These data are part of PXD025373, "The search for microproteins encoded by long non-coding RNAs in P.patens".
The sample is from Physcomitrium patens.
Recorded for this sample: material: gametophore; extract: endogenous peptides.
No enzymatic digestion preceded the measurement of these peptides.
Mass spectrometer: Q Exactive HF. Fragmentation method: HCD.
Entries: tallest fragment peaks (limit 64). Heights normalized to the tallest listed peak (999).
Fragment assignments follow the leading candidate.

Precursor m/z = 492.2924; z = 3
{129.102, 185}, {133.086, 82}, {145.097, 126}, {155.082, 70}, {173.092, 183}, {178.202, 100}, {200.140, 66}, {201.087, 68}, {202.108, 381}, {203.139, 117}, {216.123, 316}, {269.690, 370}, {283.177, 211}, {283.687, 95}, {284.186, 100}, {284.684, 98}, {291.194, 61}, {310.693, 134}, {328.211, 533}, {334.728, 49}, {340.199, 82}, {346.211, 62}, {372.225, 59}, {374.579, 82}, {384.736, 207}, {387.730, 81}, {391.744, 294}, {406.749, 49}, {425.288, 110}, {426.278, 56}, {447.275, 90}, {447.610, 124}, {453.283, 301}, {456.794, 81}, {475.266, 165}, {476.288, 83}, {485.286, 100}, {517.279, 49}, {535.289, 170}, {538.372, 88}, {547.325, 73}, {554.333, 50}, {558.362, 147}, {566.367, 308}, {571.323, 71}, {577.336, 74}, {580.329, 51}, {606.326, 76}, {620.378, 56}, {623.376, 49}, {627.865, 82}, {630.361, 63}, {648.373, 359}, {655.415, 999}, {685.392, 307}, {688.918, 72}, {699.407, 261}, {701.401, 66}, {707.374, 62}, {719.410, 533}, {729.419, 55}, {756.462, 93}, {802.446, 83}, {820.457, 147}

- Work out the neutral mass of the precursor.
  1473.855 Da, which is the difference m/z − 1.00728 multiplied by 3.

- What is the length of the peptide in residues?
  Residues: 15.

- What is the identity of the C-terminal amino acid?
  A (alanine).

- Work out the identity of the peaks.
  - y2, 203.139
- y6, 558.362
- y7, 655.415
- y7^2+, 328.211
- y8, 756.462
- b2, 173.092
- b4, 372.225
- b5, 535.289
- b6, 648.373
- b7, 719.410
- b8, 820.457
- b12^2+, 580.329
- b2-H2O, 155.082
- b5-H2O, 517.279
- b6-H2O, 630.361
- b7-H2O, 701.401
- b8-H2O, 802.446
- b12-H2O^2+, 571.323
- b13-H2O^2+, 627.865
- a2, 145.097
- a6, 620.378
- internal-AK, 200.140
- internal-PGK, 283.177
- internal-PGKG, 340.199
- internal-PGKGI, 453.283
- internal-AKYI, 476.288
- internal-PGKGIL, 566.367

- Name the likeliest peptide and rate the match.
  ATAKYIATPGKGILA
Assignment confidence: confident

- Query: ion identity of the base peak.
  m/z 655.415 corresponds to y7, i.e. the last 7 residues (PGKGILA), charge 1+.

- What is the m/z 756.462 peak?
  The peak at m/z 756.462 comes from y8, that is, the last 8 residues (TPGKGILA), charge 1+.

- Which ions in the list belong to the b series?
  b2, b4, b5, b6, b7, b8 and b12.

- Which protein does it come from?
  Fructose-bisphosphate aldolase (LOC112286803, A9SKS8), residues 14 to 28.